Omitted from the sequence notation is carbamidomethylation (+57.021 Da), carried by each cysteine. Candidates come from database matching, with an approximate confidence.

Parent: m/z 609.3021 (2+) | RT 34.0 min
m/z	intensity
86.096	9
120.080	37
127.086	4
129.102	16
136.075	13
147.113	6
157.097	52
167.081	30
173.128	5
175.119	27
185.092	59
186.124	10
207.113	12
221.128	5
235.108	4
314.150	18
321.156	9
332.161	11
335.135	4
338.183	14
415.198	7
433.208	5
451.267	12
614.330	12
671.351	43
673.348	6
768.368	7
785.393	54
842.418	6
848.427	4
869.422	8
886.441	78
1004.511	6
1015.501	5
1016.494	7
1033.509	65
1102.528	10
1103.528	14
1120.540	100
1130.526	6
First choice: PSFTNGYIYR, 99%
Share of listed intensity explained: 88% | Bonds covered: 9 of 9 | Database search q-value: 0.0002 | Neutral mass: 1216.590 Da | Peptide ends: one end was not made by the enzyme
Annotated peaks: 1120.540 is y(9), 886.441 is y(7), 1033.509 is y(8), 185.092 is b(2), 785.393 is y(6), 157.097 is a(2), 671.351 is y(5), 120.080 is imm(F), 167.081 is b(2)-H2O, 175.119 is y(1), 314.150 is b(3)-H2O, 338.183 is y(2), 136.075 is imm(Y), 451.267 is y(3), 207.113 is int SF-CO, 614.330 is y(4), 332.161 is b(3), 1102.528 is y(9)-H2O, 321.156 is y(2)-NH3, 86.096 is imm(L/I), 869.422 is y(7)-NH3, 768.368 is y(6)-NH3, 415.198 is b(4)-H2O, 433.208 is b(4), 1015.501 is y(8)-H2O, 335.135 is int NGY, 235.108 is int SF

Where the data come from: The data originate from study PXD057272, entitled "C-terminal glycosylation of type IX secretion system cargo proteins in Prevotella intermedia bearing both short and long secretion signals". The sample comes from Prevotella intermedia ATCC 25611 = DSM 20706. Recorded for this sample: strain: ATCC 25611; medium: brain-heart infusion and tryptic soy broth with hemin, vitamin K and cysteine; time: 24 h growth. The proteins were cleaved with trypsin. The experiment used Orbitrap Fusion Lumos as its mass spectrometer.